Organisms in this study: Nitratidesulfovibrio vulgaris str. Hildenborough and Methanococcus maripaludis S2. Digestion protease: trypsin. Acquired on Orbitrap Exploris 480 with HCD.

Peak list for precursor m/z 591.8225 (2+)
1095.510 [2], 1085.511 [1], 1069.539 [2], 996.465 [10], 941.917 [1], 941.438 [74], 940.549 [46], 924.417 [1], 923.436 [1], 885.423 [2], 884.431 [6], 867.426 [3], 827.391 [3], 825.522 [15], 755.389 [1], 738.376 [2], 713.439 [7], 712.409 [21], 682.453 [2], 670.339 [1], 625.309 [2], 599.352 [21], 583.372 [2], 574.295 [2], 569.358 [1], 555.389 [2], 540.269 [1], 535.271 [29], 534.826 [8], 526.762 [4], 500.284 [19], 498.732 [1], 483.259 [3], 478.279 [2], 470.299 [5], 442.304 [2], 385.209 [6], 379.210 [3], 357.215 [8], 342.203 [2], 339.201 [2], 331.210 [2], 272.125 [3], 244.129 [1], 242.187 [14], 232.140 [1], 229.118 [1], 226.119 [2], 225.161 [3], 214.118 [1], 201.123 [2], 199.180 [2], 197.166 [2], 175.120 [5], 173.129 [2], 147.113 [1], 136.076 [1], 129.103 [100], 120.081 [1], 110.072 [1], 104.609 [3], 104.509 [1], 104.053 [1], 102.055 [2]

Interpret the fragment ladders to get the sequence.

A precursor at m/z 591.8225 with charge 2+ means a neutral mass of 1181.630 Da.

y series read C-terminus first; origin at water plus a proton (19.018):
y1 175.120: +156.102 = R
y2 232.140: +57.020 = G
y3 379.210: +147.070 = F
y4 478.279: +99.069 = V
y? 827.391: +349.112 = a stretch of undetermined residues
y? 884.431: +57.040 = G
y? 941.438: +57.007 = G
y? 1069.539: +128.101 = K
From the last y ion to the intact peptide (MH+): 113.10 = L/I

Reading, N- to C-terminus: LKGG(349.112 Da)VFGR (unresolved stretches are given as masses). Each L may be isoleucine.

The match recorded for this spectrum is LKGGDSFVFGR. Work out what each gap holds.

349.112 = DSF (calculated 349.127)
Whole peptide: calculated 1181.619 Da, measured 1181.630.

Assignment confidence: 0.99
Annotated peaks: 175.120 is y1; 232.140 is y2; 379.210 is y3; 478.279 is y4; 827.391 is y7; 884.431 is y8; 941.438 is y9; 1069.539 is y10; 535.271 is y10^2; 242.187 is b2; 923.436 is y9-H2O; 924.417 is y9-NH3; 526.762 is y10-NH3^2; 225.161 is b2-NH3; 339.201 is b4-NH3; 540.269 is b6-H2O; 120.081 is imm F
Apparently also in the isolation window: LKDLIVPVER, 2+, precursor 591.37. Ions: 357.215 is b3; 470.299 is b4; 500.284 is y4; 599.352 is y5; 682.453 is b6; 825.522 is y7; 940.549 is y8